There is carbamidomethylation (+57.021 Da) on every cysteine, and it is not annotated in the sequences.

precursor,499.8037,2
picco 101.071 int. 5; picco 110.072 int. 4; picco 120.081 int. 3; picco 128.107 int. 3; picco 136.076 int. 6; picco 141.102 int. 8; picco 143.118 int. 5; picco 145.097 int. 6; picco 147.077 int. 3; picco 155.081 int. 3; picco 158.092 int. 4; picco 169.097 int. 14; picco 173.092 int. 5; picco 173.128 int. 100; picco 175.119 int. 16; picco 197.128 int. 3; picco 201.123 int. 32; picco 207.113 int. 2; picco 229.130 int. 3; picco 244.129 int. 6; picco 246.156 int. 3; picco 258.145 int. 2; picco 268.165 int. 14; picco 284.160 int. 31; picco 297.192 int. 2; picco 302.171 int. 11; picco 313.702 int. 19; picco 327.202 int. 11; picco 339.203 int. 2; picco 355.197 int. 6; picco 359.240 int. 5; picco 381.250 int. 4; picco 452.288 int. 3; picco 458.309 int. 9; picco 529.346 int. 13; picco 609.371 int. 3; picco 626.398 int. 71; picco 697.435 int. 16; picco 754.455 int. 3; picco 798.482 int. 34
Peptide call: SLTAPAVLAR
P(correct): 99%
Alternatives: none found
Modified residues: none
Share of listed intensity explained: 88%
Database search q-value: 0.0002
Protein: TrkA family potassium uptake protein (Synpcc7942_1081, Q31PA8)
Residues: 149-158
Peak annotations: 141.102 [int. AP-28], 145.097 [int. TA-28], 155.081 [int. TA-18], 158.092 [y1-17], 169.097 [int. AP], 173.092 [int. TA], 173.128 [a2], 175.119 [y1], 201.123 [b2], 229.130 [y2-17], 246.156 [y2], 268.165 [int. PAV], 284.160 [b3-18], 302.171 [b3], 313.702 [y6^2], 339.203 [int. APAV], 355.197 [b4-18], 359.240 [y3], 381.250 [int. PAVL], 452.288 [int. PAVLA], 458.309 [y4], 529.346 [y5], 609.371 [y6-17], 626.398 [y6], 697.435 [y7], 798.482 [y8]

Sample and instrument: The biological material was derived from Synechococcus elongatus PCC 7942 = FACHB-805. Conditions of this sample: strain: PCC 7942; material: isolated thylakoid membranes; genotype: wild type; medium: BG11; treatment: growth light (40 µmol photons m-2 s-1); time: 14 days. The protease here was trypsin. Spectrometer: Q Exactive.